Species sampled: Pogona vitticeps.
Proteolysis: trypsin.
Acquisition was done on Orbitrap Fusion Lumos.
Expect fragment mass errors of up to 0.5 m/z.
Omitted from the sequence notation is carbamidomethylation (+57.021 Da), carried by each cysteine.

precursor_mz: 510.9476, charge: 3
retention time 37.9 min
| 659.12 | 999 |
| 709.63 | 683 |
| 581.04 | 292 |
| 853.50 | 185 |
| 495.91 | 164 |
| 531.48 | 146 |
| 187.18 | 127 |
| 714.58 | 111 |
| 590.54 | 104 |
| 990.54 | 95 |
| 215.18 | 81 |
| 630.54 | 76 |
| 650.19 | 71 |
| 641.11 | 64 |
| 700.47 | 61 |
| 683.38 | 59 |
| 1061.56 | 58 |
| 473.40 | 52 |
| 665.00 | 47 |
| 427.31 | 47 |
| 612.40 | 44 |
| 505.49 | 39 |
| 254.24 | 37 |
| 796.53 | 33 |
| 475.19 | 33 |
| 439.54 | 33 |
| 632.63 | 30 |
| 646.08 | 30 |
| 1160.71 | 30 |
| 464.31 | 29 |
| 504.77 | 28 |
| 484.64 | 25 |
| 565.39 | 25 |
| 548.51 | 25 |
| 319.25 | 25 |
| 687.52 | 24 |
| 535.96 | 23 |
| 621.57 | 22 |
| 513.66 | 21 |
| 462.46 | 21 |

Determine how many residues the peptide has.
14 amino acid residues.

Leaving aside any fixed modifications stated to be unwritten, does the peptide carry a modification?
Modifications to report: none.

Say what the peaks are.
  319.25 y2 +YH
  475.19 y3 +R
  612.40 y4 +H
  683.38 y5 +A
  796.53 y6 +L
  853.50 y7 +G
  427.31 y7++
  990.54 y8 +H
  495.91 y8++
  1061.56 y9 +A
  531.48 y9++
  1160.71 y10 +V
  581.04 y10++
  630.54 y11++ +V
  659.12 y12++ +G
  709.63 y13++ +T
  215.18 b2 +LT
  700.47 y13-H2O++
  254.24 b3-H2O
  187.18 a2

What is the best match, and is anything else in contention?
LTGVVAHGLAHRYH - 99%

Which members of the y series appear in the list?
y2, y3, y4, y5, y6, y7, y8, y9, y10, y11, y12 and y13.

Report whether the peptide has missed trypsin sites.
Number missed: 1, directly after R12.

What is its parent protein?
Hemoglobin subunit beta-1-like (LOC110078124, A0A6J0TGC1), residues 134 to 147.

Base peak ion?
Ion: y12++. m/z: 659.12. Corresponds to the last 12 residues (GVVAHGLAHRYH), charge 2+.